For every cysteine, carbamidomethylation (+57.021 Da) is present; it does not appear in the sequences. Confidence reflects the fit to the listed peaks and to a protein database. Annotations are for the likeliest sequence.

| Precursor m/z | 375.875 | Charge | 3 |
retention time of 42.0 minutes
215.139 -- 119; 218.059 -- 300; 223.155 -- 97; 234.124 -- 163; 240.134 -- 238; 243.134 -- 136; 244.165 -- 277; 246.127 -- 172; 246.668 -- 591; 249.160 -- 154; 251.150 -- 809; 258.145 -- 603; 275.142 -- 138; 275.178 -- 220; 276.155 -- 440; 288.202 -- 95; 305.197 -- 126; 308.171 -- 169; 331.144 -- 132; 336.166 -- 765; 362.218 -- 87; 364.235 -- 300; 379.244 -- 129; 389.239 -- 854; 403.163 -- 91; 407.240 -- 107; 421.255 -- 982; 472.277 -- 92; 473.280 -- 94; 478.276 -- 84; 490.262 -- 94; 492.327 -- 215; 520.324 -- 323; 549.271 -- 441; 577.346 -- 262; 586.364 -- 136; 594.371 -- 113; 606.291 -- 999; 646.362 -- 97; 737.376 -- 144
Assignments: 215.139 -> internal LE-CO, 218.059 -> internal GC, 223.155 -> a(2), 243.134 -> internal LE, 251.150 -> b(2), 258.145 -> y(2)-H2O, 275.142 -> y(4)(2+), 276.155 -> y(2), 308.171 -> internal HLG, 331.144 -> internal GCL, 364.235 -> b(3), 389.239 -> y(3), 403.163 -> internal CLE, 407.240 -> internal HLGV, 421.255 -> b(4), 492.327 -> a(5), 520.324 -> b(5), 549.271 -> y(4), 577.346 -> b(6), 606.291 -> y(5), 737.376 -> b(7)
Best candidate: LHLGVGCLEK (confidence 0.99)
Modifications: only the fixed ones
Elemental formula: C49H84N14O14S
Calculated mass: 1124.6012 Da
Explained intensity: 67%
Species: Homo sapiens
Precursor neutral mass: 1124.603 Da
Residues the ladder does not order: L1-H2, E9-K10

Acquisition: The sample analysed here came from Homo sapiens. Sample details: material: exosomes (extracellular vesicles) from AML blasts; clinical group: acute myeloid leukemia; method: LC-MS/MS, Q Exactive. Digested with trypsin. These are HCD spectra.